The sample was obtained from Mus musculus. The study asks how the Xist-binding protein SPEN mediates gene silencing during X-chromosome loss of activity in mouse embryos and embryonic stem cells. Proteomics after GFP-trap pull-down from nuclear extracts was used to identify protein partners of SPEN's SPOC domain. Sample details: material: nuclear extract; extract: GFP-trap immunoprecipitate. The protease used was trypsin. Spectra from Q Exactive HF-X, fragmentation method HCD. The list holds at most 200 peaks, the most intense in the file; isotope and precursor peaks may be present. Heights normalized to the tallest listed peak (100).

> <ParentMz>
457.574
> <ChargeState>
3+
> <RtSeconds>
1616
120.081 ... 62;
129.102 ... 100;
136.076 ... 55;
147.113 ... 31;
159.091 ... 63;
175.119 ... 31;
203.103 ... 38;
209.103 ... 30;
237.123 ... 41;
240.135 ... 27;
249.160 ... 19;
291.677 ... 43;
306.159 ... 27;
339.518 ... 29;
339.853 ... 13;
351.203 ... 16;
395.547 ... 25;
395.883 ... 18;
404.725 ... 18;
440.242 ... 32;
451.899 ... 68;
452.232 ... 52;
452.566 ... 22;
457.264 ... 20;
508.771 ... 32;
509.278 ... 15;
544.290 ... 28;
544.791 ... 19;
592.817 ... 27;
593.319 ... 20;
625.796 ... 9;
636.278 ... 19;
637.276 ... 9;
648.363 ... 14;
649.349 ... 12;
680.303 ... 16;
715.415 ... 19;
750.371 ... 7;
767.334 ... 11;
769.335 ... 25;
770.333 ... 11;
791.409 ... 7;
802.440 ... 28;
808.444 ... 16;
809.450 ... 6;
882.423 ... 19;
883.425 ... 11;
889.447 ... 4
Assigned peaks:
451.90,p-NH3+++
159.09,imm(W)
452.23,p-NH3+++ 13C
291.68,y5++
440.24,y8++
508.77,y9++
175.12,y1
339.52,y9+++
544.29,y10++
592.82,y11++
395.55,y11+++
452.57,p-NH3+++ 13C2
593.32,y11++ 13C
544.79,y10++ 13C
395.88,y11+++ 13C
404.73,y7++
808.44,y7
509.28,y9++ 13C
339.85,y9+++ 13C
791.41,y7-NH3
809.45,y7 13C
Interpretation: WPAHAPEGPRPR
Probability: 99%
Modifications: none; Formula: C62H91N21O15; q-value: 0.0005; Protein: Voltage-dependent P/Q-type calcium channel subunit alpha-1A (Cacna1a, P97445); Species: Mus musculus; Observed mass: 1369.700 Da; Residues whose order the peaks leave open: P6-E7, G8-P11